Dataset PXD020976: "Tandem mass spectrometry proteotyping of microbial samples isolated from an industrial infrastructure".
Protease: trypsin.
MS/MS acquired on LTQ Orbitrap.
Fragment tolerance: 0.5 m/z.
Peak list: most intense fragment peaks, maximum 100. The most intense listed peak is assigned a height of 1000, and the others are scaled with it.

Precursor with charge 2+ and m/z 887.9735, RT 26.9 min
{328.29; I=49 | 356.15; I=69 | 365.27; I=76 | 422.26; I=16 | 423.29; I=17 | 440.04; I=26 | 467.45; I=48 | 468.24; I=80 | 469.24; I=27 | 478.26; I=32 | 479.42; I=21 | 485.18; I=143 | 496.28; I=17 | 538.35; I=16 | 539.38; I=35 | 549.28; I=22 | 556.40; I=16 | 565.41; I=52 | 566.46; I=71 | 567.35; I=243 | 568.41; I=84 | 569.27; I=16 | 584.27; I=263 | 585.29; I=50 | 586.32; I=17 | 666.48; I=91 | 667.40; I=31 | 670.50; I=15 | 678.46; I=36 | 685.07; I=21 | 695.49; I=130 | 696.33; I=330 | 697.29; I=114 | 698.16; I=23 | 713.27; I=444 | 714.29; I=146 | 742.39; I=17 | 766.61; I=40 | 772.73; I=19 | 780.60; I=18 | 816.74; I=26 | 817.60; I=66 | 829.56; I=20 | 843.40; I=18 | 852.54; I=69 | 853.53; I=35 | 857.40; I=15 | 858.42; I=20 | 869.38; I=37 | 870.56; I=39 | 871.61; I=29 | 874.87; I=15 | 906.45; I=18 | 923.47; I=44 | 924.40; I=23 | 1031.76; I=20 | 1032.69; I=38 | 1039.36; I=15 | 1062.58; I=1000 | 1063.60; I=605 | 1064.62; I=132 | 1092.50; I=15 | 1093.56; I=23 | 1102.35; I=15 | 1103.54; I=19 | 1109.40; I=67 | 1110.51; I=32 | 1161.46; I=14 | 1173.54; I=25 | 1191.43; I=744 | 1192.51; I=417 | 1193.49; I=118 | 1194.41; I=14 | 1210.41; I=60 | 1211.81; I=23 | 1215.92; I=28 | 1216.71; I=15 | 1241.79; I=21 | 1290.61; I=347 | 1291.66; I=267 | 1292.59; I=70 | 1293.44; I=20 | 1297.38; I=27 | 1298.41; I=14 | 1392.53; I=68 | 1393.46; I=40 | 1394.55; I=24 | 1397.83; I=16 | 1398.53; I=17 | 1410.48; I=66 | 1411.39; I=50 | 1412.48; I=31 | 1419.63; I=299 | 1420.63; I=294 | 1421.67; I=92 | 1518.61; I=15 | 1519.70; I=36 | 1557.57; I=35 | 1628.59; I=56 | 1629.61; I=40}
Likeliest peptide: AANVEVEPIWTSIFAK, probability 99%
Modifications: none | Monoisotopic mass: 1773.9301 Da | Precursor error: +1.3 ppm | Matched intensity: 73% | Backbone bonds with an ion: 9 of 15
Labelled peaks: {"1062.58": "y9", "1191.43": "y10", "1063.60": "y9 M+1", "713.27": "b7", "1192.51": "y10 M+1", "1290.61": "y11", "696.33": "b7-NH3", "1419.63": "y12", "1420.63": "y12 M+1", "1291.66": "y11 M+1", "584.27": "b6", "567.35": "b6-NH3", "714.29": "b7 M+1", "485.18": "b5", "697.29": "b7-NH3 M+1", "666.48": "y6", "568.41": "b6-NH3 M+1", "468.24": "b5-NH3", "365.27": "y3", "356.15": "b4", "1109.40": "b10", "565.41": "y5", "585.29": "b6 M+1", "328.29": "a4", "923.47": "b9", "478.26": "y4", "1110.51": "b10 M+1", "667.40": "y6 M+1", "469.24": "b5-NH3 M+1", "1173.54": "y10-H2O", "924.40": "b9 M+1"}